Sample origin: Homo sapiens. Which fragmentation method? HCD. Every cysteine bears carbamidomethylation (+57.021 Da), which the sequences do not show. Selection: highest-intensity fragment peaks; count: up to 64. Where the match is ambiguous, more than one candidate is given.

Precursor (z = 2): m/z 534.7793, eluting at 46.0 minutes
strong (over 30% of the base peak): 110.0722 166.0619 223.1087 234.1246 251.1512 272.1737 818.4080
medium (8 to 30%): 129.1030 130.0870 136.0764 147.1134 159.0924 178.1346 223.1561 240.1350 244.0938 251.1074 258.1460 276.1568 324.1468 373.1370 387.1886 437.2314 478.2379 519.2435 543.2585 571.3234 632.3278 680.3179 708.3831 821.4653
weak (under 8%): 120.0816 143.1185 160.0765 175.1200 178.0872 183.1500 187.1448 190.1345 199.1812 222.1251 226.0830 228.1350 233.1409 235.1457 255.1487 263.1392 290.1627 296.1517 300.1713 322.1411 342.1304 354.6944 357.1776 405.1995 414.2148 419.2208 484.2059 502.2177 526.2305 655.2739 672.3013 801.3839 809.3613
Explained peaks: 147.1134 [y(1)+], 276.1568 [y(2)+], 405.1995 [y(3)+], 519.2435 [y(4)+], 632.3278 [y(5)+], 818.4080 [y(6)+], 478.2379 [y(7)++], 251.1512 [b(2)+], 437.2314 [b(3)+], 129.1030 [y(1)-H2O+], 130.0870 [y(1)-NH3+], 258.1460 [y(2)-H2O+], 387.1886 [y(3)-H2O+], 502.2177 [y(4)-NH3+], 801.3839 [y(6)-NH3+], 233.1409 [b(2)-H2O+], 419.2208 [b(3)-H2O+], 223.1561 [a(2)+], 226.0830 [NE-H2O internal], 228.1350 [LN internal], 244.0938 [NE internal], 296.1517 [HW-CO internal], 300.1713 [WL internal], 324.1468 [HW internal], 357.1776 [LNE internal], 373.1370 [NEE internal], 414.2148 [WLN internal], 543.2585 [WLNE internal], 110.0722 [imm H], 159.0924 [imm W]
Proposed sequence: LHWLNEEK, probability 99%
Molecular formula: C49H73N13O14; Calculated monoisotopic mass: 1067.5400 Da; Share of listed intensity explained: 59%; Backbone bonds with an ion: 7 of 7; Taxon: Homo sapiens; Precursor neutral mass: 1067.544 Da; Residues the ladder does not order: none